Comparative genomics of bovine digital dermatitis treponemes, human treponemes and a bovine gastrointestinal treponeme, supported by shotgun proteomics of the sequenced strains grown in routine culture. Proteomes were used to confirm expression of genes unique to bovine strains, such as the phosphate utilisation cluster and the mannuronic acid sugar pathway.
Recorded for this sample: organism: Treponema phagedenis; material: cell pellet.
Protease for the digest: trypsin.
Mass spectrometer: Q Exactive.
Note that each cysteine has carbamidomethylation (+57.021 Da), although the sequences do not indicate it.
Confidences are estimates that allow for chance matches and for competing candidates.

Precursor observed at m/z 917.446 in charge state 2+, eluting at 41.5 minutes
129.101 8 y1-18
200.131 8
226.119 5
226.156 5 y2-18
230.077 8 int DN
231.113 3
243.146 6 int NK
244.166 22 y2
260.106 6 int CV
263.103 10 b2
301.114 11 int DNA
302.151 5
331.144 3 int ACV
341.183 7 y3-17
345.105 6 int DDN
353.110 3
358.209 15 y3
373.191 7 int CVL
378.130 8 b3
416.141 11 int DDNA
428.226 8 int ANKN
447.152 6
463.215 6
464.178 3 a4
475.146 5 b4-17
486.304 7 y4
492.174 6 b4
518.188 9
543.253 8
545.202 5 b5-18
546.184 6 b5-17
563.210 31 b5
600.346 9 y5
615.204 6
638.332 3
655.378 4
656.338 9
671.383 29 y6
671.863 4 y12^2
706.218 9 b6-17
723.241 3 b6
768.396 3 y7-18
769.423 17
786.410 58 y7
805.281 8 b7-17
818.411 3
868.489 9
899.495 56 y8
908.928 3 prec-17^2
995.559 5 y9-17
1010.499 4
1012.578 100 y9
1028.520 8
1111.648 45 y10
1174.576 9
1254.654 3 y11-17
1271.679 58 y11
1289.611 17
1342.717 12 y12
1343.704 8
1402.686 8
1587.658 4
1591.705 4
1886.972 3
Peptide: FDDNACVLIDANKNPK, 0.99
Formula: C78H124N22O27S | Bond coverage: 13 of 15 | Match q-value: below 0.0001 | From protein: Large ribosomal subunit protein uL14 (rplN, A0A0B7H2R9) | Location: 79-94 | Precursor neutral mass: 1832.877 Da | Residues whose order the peaks leave open: F1-D2, P15-K16